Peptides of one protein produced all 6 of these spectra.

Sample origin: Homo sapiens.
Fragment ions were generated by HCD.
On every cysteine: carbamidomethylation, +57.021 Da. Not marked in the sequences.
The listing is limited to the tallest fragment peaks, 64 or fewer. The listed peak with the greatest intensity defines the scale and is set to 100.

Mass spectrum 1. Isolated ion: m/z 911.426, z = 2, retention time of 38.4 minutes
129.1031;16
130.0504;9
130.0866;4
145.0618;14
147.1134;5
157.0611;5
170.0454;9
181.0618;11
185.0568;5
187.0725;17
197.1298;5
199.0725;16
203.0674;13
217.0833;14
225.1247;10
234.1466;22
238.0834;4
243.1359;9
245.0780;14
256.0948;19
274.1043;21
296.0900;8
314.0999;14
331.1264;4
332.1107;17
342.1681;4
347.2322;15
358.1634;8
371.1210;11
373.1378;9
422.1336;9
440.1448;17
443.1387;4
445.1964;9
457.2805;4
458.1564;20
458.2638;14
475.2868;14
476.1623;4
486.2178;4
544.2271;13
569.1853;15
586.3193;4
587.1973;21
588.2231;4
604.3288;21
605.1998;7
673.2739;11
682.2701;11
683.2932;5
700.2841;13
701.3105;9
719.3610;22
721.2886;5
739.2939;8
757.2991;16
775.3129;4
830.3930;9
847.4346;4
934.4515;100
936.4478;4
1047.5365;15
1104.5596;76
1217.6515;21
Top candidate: SGESDELGISQDEQLSK
Posterior probability: 0.99
Labelled peaks: 934.4515 is y8, 1104.5596 is y10, 719.3610 is y6, 234.1466 is y2, 587.1973 is b6-H2O, 274.1043 is b3, 604.3288 is y5, 1217.6515 is y11, 458.1564 is b5-H2O, 256.0948 is b3-H2O, 187.0725 is int. GE, 332.1107 is int. ESD, 199.0725 is int. ES-H2O, 757.2991 is b8-H2O, 129.1031 is y1-H2O, 1047.5365 is y9, 347.2322 is y3, 217.0833 is int. ES, 314.0999 is int. ESD-H2O, 145.0618 is b2, 475.2868 is y4, 245.0780 is int. DE, 458.2638 is y4-NH3, 203.0674 is int. SD, 700.2841 is b7-H2O, 225.1247 is int. EL-H2O, 243.1359 is int. EL, 445.1964 is int. SDEL, 830.3930 is y7-NH3, 373.1378 is int. QDE, 358.1634 is int. DEL, 605.1998 is b6, 147.1134 is y1, 185.0568 is int. SD-H2O, 476.1623 is b5, 775.3129 is b8, 586.3193 is y5-H2O, 457.2805 is y4-H2O, 486.2178 is int. DEQL, 331.1264 is int. SQD, 130.0866 is y1-NH3

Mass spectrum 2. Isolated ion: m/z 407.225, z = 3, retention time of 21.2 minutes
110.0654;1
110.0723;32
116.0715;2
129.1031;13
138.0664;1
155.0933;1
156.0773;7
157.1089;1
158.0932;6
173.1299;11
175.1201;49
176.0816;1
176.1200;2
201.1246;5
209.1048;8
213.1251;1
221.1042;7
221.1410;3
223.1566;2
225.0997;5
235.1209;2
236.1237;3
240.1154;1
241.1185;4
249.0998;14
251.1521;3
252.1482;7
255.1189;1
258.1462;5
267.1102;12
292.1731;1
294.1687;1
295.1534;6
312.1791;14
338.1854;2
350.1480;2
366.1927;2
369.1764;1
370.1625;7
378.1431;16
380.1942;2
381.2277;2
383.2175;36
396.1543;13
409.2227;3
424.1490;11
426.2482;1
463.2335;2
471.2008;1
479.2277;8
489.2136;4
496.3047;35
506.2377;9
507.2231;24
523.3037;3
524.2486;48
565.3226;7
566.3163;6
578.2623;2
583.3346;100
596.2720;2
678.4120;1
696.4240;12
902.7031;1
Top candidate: KEEHISLAHR
Posterior probability: 0.99
Labelled peaks: 583.3346 is y5, 175.1201 is y1, 524.2486 is b4, 383.2175 is y3, 496.3047 is y4, 110.0723 is imm. H, 507.2231 is b4-NH3, 378.1431 is int. EEH-H2O, 312.1791 is y2, 249.0998 is int. EH-H2O, 396.1543 is int. EEH, 267.1102 is int. EH, 696.4240 is y6, 173.1299 is int. IS-CO, 506.2377 is b4-H2O, 209.1048 is int. AH, 565.3226 is y5-H2O, 370.1625 is b3-NH3, 295.1534 is y2-NH3, 158.0932 is y1-NH3, 566.3163 is y5-NH3, 258.1462 is b2, 201.1246 is int. IS, 241.1185 is b2-NH3, 251.1521 is int. HI, 409.2227 is int. SLAH, 223.1566 is int. HI-CO, 338.1854 is int. HIS, 366.1927 is y3-NH3, 380.1942 is int. EHI, 678.4120 is y6-H2O, 369.1764 is b3-H2O, 157.1089 is y1-H2O, 294.1687 is y2-H2O, 292.1731 is y5^2+

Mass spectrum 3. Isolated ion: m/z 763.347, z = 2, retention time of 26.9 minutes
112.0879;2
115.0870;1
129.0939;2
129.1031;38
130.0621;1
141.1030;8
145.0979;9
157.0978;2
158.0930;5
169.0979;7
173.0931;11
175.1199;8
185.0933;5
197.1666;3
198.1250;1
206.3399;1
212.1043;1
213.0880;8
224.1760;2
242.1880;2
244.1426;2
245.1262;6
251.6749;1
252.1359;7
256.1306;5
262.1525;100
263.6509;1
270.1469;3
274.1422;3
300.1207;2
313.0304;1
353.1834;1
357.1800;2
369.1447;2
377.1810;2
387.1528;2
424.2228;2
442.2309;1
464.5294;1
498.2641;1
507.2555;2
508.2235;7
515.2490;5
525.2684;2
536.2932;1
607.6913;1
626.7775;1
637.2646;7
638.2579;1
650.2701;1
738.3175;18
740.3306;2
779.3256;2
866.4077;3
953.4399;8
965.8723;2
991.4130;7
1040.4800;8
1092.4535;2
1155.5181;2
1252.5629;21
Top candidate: TATPDSSKTEMDSR
Posterior probability: 0.99
Labelled peaks: 262.1525 is y2, 1252.5629 is y11, 738.3175 is y6, 173.0931 is b2, 145.0979 is a2, 1040.4800 is y9, 213.0880 is int. PD, 175.1199 is y1, 953.4399 is y8, 508.2235 is y4, 252.1359 is int. ATP-H2O, 637.2646 is y5, 245.1262 is y2-NH3, 256.1306 is b3-H2O, 185.0933 is int. PD-CO, 158.0930 is y1-NH3, 515.2490 is int. PDSSK, 866.4077 is y7, 270.1469 is int. ATP, 274.1422 is b3, 244.1426 is y2-H2O, 300.1207 is int. PDS, 377.1810 is y3, 387.1528 is int. PDSS, 112.0879 is imm. R-NH3, 626.7775 is y11^2+, 353.1834 is b4-H2O

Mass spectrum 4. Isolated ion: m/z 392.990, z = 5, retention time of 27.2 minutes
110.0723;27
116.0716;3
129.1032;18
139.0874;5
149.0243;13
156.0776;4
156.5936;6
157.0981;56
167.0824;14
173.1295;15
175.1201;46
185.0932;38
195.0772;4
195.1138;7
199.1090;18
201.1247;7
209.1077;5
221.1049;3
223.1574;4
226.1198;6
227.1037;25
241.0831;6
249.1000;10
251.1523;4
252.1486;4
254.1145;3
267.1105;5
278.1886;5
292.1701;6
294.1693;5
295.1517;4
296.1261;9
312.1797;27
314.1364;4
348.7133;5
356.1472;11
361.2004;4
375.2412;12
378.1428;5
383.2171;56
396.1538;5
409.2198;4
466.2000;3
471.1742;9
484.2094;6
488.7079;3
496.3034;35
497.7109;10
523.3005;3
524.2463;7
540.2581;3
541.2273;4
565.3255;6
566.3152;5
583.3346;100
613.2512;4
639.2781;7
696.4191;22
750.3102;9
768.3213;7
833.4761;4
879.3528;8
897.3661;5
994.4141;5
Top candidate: SPSPEEDKEEHISLAHR
Posterior probability: 0.90
Labelled peaks: 583.3346 is y5, 383.2171 is y3, 157.0981 is a2, 175.1201 is y1, 185.0932 is b2, 496.3034 is y4, 110.0723 is imm. H, 312.1797 is y2, 227.1037 is int. PE, 696.4191 is y6, 199.1090 is int. PE-CO, 173.1295 is int. IS-CO, 167.0824 is b2-H2O, 356.1472 is int. PEE, 249.1000 is int. EH-H2O, 296.1261 is int. SPE-H2O, 471.1742 is int. PEED, 524.2463 is int. KEEH, 201.1247 is int. IS, 195.1138 is y5^3+, 292.1701 is y5^2+, 565.3255 is y5-H2O, 156.5936 is y2^2+, 294.1693 is y2-H2O, 267.1105 is int. EH, 378.1428 is int. EEH-H2O, 396.1538 is int. EEH, 348.7133 is y6^2+, 223.1574 is int. HI-CO, 833.4761 is y7, 295.1517 is y2-NH3, 251.1523 is int. HI, 314.1364 is int. SPE, 409.2198 is int. SLAH, 254.1145 is b3-H2O

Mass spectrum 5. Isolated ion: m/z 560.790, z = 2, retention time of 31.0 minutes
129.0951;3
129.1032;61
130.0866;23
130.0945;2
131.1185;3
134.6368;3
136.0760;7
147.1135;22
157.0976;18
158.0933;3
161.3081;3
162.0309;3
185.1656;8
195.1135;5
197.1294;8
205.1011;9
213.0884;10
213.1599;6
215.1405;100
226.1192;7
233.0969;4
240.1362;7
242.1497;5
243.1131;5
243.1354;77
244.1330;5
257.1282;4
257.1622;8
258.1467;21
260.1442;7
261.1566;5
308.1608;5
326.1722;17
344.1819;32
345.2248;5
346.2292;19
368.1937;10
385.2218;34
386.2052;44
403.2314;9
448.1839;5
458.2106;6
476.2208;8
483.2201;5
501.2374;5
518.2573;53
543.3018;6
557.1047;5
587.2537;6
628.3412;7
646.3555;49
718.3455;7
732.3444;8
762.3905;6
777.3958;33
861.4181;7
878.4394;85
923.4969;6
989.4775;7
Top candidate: IETMKDQQK
Posterior probability: 0.99
Labelled peaks: 215.1405 is a2, 878.4394 is y7, 243.1354 is b2, 129.1032 is y1-H2O, 518.2573 is y4, 646.3555 is y5, 386.2052 is y3-NH3, 385.2218 is y3-H2O, 777.3958 is y6, 344.1819 is b3, 130.0866 is y1-NH3, 147.1135 is y1, 258.1467 is y2-NH3, 326.1722 is b3-H2O, 403.2314 is y3, 205.1011 is int. TM-CO, 257.1622 is y2-H2O, 476.2208 is int. TMKD, 260.1442 is int. MK, 718.3455 is b6, 989.4775 is y8-H2O, 628.3412 is y5-H2O, 861.4181 is y7-NH3, 501.2374 is y4-NH3, 233.0969 is int. TM

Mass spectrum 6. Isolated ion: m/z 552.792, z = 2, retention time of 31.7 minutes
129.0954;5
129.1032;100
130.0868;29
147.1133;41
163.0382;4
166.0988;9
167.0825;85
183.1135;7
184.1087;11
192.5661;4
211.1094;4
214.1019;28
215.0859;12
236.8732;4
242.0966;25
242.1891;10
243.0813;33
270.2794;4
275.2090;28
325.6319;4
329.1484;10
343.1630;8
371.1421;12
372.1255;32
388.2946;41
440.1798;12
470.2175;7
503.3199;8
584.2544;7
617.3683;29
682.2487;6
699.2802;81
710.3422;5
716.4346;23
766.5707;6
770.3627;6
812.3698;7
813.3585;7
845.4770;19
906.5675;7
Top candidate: QMEVNDIKK
Posterior probability: 0.99
Labelled peaks: 129.1032 is y1-H2O, 699.2802 is b6-H2O, 147.1133 is y1, 388.2946 is y3, 243.0813 is b2-NH3, 372.1255 is b3-NH3, 617.3683 is y5, 130.0868 is y1-NH3, 275.2090 is y2, 242.0966 is b2-H2O, 716.4346 is y6, 845.4770 is y7, 371.1421 is b3-H2O, 242.1891 is int. IK, 329.1484 is int. VND, 503.3199 is y4, 343.1630 is int. EVN, 812.3698 is b7-H2O, 584.2544 is b5-H2O

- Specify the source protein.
  SH3 domain-containing kinase-binding protein 1 (SH3KBP1, Q96B97).

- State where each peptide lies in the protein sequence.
  SGESDELGISQDEQLSK (156-172), TATPDSSKTEMDSR (252-265), SPSPEEDKEEHISLAHR (509-525), KEEHISLAHR (516-525), IETMKDQQK (623-631), QMEVNDIKK (652-660).

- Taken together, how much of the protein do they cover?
  They cover 10% of the protein, 66 of its 665 residues.